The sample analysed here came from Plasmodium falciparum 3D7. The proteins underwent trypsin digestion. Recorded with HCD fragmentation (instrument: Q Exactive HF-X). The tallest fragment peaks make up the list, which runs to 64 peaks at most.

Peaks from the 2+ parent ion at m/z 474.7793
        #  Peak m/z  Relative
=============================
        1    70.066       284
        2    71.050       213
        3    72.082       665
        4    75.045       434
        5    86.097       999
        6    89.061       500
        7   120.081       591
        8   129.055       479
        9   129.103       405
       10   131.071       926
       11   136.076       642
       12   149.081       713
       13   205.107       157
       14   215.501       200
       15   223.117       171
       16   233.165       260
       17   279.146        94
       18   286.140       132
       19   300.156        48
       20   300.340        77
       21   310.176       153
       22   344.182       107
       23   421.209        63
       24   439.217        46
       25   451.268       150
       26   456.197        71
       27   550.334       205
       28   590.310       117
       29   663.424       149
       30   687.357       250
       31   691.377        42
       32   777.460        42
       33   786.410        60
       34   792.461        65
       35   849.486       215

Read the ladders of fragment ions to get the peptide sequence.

The precursor is at m/z 474.7793, its charge is 2+, and its neutral mass is 947.544 Da.

The y series goes from the C-terminus, and its starting value is water plus a proton (19.018):
y ion 451.268: +432.250 = a gap, not read here
y ion 550.334: +99.066 = V
y ion 663.424: +113.090 = L/I
y ion 792.461: +129.037 = E
y ion 849.486: +57.025 = G
Last y ion to MH+: 99.07 = V

Result: VGELV<gap 432.250>, incomplete where a mass is shown. Mass does not tell L from I, so L stands for either.

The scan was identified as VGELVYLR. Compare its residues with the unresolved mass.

432.250 = YLR (calculated 432.249)
Total: 947.544 Da calculated, 947.544 Da from the precursor.

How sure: firm
Ion assignments: Imm-V = 72.082; Imm-L/I = 86.097; a2 = 129.103; Imm-Y = 136.076; b3 = 286.140; internal GEL = 300.156; y3 = 451.268; y4 = 550.334; y5 = 663.424; y6 = 792.461; y7 = 849.486